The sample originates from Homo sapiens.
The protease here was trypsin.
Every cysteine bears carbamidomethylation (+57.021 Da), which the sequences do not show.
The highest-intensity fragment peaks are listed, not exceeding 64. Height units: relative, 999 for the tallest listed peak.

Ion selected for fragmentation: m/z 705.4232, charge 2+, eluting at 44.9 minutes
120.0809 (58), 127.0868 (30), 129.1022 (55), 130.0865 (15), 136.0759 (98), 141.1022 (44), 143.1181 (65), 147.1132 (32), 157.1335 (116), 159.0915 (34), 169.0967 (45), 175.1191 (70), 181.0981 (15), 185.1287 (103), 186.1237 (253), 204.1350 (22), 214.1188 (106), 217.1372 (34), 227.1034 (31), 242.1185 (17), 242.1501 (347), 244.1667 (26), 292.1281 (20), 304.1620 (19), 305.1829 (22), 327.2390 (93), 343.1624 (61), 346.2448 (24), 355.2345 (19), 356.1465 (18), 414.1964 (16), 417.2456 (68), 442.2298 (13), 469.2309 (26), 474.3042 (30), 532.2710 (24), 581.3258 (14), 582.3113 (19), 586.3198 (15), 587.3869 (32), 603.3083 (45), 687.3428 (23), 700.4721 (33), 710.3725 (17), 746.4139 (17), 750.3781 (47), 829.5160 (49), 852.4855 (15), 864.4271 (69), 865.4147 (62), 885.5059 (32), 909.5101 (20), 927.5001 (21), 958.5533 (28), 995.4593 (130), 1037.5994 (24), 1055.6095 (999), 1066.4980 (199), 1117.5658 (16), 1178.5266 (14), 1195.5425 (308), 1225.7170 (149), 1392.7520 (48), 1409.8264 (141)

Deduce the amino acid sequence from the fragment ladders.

Precursor m/z 705.4232, charge 2+, neutral mass 1408.832 Da.

y ladder, read from the C-terminal end, beginning with water plus a proton (19.018):
y1 147.1132: +128.0954 = K
y2 204.1350: +57.0218 = G
y3 346.2448: +142.1098 = K(+14.02)
y4 474.3042: +128.0594 = Q
y5 587.3869: +113.0827 = L/I
y6 700.4721: +113.0852 = L/I
y7 829.5160: +129.0439 = E
y8 958.5533: +129.0373 = E
y9 1055.6095: +97.0562 = P
y11 1225.7170: +170.1075 = a mass that would fit A + V, or G + L/I
From the final y ion to the whole peptide (MH+): 184.12 = a mass that would fit A + L/I

The b ions, taken from the N-terminus, build up from a proton (1.007):
b2 185.1287: +184.1214 = a mass that would fit A + L/I
b3 242.1501: +57.0214 = G
b4 355.2345: +113.0844 = L/I
b6 581.3258: +226.0913 = a mass that would fit E + P
b7 710.3725: +129.0467 = E

Putting the steps together: [184.1214 Da]GLPEELLQK[Methyl]GK. This is not a full sequence. L stands for leucine or isoleucine, which have the same mass.

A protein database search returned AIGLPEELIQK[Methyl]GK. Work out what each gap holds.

184.1214 = AI (calculated 184.121)
Total: 1408.829 Da calculated, 1408.832 Da from the precursor.

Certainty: 0.90
Fragment matches: 1055.61: y9; 242.15: b3; 186.12: y2-H2O; 1225.72: y11; 157.13: a2; 185.13: b2; 327.24: a4; 129.10: y1-H2O; 829.52: y7; 700.47: y6; 147.11: y1; 587.39: y5; 227.10: internal PE; 474.30: y4; 958.55: y8; 469.23: internal LPEE; 1037.60: y9-H2O; 346.24: y3; 204.14: y2; 582.31: internal PEELI; 355.23: b4; 356.15: internal PEE; 710.37: b7; 130.09: y1-NH3; 581.33: b6